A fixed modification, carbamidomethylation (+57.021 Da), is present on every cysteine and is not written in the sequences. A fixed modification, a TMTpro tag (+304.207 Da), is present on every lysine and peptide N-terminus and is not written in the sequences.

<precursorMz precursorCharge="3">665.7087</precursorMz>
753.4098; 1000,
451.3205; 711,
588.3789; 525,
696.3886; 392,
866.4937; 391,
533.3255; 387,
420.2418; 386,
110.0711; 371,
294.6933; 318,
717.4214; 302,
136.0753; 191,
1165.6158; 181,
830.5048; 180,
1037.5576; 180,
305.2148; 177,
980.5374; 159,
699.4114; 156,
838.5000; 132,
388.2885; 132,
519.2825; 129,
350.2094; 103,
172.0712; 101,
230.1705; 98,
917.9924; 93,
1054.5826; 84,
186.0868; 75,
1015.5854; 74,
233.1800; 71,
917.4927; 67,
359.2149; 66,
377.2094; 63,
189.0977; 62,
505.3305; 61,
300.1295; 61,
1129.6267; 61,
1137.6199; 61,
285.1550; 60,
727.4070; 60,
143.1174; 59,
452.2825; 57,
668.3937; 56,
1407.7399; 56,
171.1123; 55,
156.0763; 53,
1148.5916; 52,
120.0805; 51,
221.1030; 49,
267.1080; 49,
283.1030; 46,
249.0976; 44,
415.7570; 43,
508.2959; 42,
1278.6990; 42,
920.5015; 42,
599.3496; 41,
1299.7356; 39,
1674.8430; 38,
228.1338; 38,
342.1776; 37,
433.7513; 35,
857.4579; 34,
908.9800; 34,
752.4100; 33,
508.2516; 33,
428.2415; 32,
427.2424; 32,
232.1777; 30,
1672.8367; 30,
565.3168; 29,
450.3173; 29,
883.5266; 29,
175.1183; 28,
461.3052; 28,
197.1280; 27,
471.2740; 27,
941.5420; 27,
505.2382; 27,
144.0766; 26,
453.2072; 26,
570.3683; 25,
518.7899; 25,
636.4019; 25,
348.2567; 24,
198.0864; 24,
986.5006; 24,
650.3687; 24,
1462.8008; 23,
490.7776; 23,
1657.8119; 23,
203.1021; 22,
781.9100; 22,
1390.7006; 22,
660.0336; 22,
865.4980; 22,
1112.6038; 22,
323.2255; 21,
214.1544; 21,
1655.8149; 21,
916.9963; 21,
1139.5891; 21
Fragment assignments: {"y1+": 451.32, "y2+": 588.38, "y2++": 294.69, "y3+": 717.42, "y3++": 359.21, "y4+": 830.50, "y4++": 415.76, "y6+": 1015.59, "y6++": 508.30, "y7+": 1129.63, "y7++": 565.32, "y9+": 1299.74, "y9++": 650.37, "y10+": 1462.80, "b1+": 420.24, "b2+": 533.33, "b3+": 696.39, "b4+": 753.41, "b5+": 866.49, "b6+": 980.54, "b7+": 1037.56, "b8+": 1165.62, "b9+": 1278.70, "b10+": 1407.74, "y2-H2O+": 570.37, "y3-H2O+": 699.41, "y3-H2O++": 350.21, "y5-NH3+": 941.54, "y5-NH3++": 471.27, "y7-NH3+": 1112.60, "b8-NH3+": 1148.59, "a2+": 505.33, "a3+": 668.39, "a5+": 838.50, "a8+": 1137.62, "p-NH3+++": 660.03, "int GL-CO": 143.12, "int NG-CO": 144.08, "int GL": 171.11, "int NG": 172.07, "int GQ": 186.09, "int LN": 228.13, "int EH-H2O": 249.10, "int EH": 267.11, "int GLN": 285.16, "int NGQ": 300.13, "int GLNG": 342.18, "int QIEH": 508.25, "immonium H": 110.07, "immonium Y": 136.08, "whole tag": 305.21}
Peptide: DIYGLNGQIEHK
Est. probability: 0.99
Elemental formula: C77[13C]14H145N19[15N]4O26; Calculated monoisotopic mass: 1994.1082 Da; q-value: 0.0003; Taxon: Homo sapiens

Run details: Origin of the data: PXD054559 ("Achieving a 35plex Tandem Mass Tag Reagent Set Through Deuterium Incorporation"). Sample species: Homo sapiens. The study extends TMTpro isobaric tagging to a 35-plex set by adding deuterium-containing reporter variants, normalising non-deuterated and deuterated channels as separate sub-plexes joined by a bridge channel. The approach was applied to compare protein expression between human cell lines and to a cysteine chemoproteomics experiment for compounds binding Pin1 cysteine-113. Conditions of this sample: material: cells. Peptides were generated by digestion with trypsin. The method of fragmentation was HCD.